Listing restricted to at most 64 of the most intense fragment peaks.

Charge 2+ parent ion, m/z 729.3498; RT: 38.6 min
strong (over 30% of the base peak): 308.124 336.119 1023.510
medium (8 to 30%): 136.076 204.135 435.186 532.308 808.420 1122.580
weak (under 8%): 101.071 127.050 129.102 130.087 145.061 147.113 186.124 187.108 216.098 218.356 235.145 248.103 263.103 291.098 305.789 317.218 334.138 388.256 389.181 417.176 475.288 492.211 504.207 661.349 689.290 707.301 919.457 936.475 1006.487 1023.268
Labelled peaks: y1 +K (147.11); y2 +G (204.14); y3 +L (317.22); y4 +A (388.26); y5 +S (475.29); y6 +G (532.31); y7 +E (661.35); y8 +F (808.42); y9 +Q (936.48); y10 +S (1023.51); y11 +V (1122.58); b2 +[Carbamidomethyl]-DY (336.12); b3 +V (435.19); y1-H2O (129.10); y1-NH3 (130.09); y2-H2O (186.12); y2-NH3 (187.11); y9-NH3 (919.46); y10-NH3 (1006.49); b3-H2O (417.18); b4-H2O (504.21); a1 (145.06); a2 (308.12); int. SQ (216.10); int. FEG (334.14); int. SQFE (492.21); imm(Q) (101.07); imm(Y) (136.08)
Candidates:
1. [Carbamidomethyl]-DYVSQFEGSALGK (confidence 40%)
2. D[Carbamidomethyl]YVSQFEGSALGK (confidence 30%)
Positional isomers that this scan does not fully resolve.

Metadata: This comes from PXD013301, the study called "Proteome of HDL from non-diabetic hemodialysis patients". Sample origin: Homo sapiens. The sample: material: HDL from plasma; clinical group: healthy control (potential kidney donor). Protein cleavage by trypsin. What were the spectra measured on? Q Exactive.